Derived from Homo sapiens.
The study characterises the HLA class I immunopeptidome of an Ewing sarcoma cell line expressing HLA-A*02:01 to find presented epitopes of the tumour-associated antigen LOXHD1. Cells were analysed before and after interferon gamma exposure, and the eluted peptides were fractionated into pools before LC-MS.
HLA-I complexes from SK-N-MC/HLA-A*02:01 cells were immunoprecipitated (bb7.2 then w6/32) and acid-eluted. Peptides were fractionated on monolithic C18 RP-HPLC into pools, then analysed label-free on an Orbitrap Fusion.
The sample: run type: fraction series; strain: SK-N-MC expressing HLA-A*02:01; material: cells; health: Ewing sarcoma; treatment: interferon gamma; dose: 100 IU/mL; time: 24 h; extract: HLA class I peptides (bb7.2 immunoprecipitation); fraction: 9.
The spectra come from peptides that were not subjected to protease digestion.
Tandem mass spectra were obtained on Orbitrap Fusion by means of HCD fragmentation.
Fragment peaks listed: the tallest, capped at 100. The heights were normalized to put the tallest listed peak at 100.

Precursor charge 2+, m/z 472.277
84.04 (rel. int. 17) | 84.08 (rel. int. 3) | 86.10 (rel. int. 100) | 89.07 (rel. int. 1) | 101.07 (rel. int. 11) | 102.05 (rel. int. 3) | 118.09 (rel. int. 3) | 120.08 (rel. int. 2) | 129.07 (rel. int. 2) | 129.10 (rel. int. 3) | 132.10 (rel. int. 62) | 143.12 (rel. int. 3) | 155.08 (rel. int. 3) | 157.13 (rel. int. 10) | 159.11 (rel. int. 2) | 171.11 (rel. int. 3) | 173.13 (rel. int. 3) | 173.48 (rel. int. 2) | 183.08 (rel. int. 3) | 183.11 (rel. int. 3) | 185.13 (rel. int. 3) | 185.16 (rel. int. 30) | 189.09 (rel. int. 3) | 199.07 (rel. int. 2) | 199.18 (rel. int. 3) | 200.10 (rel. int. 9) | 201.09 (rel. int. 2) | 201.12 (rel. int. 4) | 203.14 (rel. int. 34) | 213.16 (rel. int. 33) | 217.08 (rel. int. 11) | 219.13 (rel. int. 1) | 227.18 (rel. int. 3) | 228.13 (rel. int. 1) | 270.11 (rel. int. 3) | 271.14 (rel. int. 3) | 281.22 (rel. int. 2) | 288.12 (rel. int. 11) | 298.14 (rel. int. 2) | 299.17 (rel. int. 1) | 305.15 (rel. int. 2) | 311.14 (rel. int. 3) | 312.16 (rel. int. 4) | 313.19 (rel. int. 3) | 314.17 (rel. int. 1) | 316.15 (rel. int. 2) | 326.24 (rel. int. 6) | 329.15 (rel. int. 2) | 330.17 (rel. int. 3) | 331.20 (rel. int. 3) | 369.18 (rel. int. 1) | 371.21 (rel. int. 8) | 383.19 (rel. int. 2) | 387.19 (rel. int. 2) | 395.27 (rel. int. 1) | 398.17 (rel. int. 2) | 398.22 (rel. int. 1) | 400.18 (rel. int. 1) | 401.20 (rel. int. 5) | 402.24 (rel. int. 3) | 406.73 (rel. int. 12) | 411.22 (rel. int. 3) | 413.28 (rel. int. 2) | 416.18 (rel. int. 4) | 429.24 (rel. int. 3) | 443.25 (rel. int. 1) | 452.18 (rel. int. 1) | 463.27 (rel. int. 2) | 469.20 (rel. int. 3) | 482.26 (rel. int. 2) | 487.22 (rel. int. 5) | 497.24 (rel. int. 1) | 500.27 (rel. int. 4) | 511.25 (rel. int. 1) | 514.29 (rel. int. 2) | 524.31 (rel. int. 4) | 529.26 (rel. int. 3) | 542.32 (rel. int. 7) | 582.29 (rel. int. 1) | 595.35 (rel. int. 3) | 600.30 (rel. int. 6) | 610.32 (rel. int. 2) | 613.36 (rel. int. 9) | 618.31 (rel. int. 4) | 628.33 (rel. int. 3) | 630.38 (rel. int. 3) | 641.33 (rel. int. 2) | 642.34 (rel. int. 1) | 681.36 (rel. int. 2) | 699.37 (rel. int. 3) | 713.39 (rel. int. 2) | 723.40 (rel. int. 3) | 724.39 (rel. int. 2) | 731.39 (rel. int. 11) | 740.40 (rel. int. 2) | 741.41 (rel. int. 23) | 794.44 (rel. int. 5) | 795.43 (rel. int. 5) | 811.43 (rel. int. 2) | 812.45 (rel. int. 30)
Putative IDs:
  VLISEAQAI	99%
Mods: none | Chemical formula: C42H74N10O14 | Calculated mass: 942.5386 Da | Cleavages seen: 7 of 8 | From protein: Cytoplasmic dynein 1 heavy chain 1 (DYNC1H1, Q14204) | Protein's organism: Homo sapiens | Observed mass: 942.539 Da | Residues whose order the peaks leave open: V1-L2
What each peak is: 132.10 y1; 203.14 y2; 331.20 y3; 402.24 y4; 618.31 y6; 731.39 y7; 213.16 b2; 326.24 b3; 413.28 b4; 542.32 b5; 613.36 b6; 741.41 b7; 812.45 b8; 185.13 y2-18; 313.19 y3-18; 314.17 y3-17; 600.30 y6-18; 713.39 y7-18; 395.27 b4-18; 524.31 b5-18; 595.35 b6-18; 723.40 b7-18; 724.39 b7-17; 794.44 b8-18; 795.43 b8-17; 185.16 a2; 463.27 precursor-18^2; 173.13 IS-28 internal; 183.08 EA-18 internal; 183.11 IS-18 internal; 189.09 SE-28 internal; 199.07 SE-18 internal; 199.18 LI-28 internal; 200.10 AQ internal; 201.09 EA internal; 201.12 IS internal; 217.08 SE internal; 227.18 LI internal; 270.11 SEA-18 internal; 271.14 AQA internal; 288.12 SEA internal; 311.14 EAQ-18 internal; 312.16 ISE-18 internal; 329.15 EAQ internal; 330.17 ISE internal; 400.18 EAQA internal; 401.20 ISEA internal; 416.18 SEAQ internal; 443.25 LISE internal; 84.04 imm(E-18); 86.10 imm(L/I); 101.07 imm(Q); 102.05 imm(E)